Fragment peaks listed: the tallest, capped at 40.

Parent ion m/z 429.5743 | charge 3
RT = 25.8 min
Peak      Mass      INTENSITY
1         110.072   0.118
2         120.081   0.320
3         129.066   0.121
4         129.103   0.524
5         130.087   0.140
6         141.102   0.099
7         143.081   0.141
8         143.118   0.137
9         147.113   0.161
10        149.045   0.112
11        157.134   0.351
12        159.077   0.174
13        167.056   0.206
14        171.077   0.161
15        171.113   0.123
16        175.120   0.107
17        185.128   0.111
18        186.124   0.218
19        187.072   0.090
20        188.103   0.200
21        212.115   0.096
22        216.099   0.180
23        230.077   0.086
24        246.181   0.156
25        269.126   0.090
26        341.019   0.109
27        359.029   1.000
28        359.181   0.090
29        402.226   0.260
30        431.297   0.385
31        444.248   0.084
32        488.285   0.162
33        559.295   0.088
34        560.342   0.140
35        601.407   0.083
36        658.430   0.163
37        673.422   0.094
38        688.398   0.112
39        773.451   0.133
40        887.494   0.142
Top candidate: NTAINDGGIGKVK
Assignment confidence: very high
Modifications: none | Calculated mass: 1285.6990 Da | Explained intensity: 35% | Cleavages seen: 8 of 12 | Precursor neutral mass: 1285.701 Da
Annotated peaks: 147.113 -> y1; 246.181 -> y2; 431.297 -> y4; 601.407 -> y6; 658.430 -> y7; 773.451 -> y8; 887.494 -> y9; 444.248 -> y9(2+); 216.099 -> b2; 129.103 -> y1-H2O; 130.087 -> y1-NH3; 269.126 -> b3-H2O; 188.103 -> a2; 230.077 -> DGG internal

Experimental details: Proteolysis: trypsin. Tandem mass spectra were obtained on Q Exactive by means of HCD fragmentation.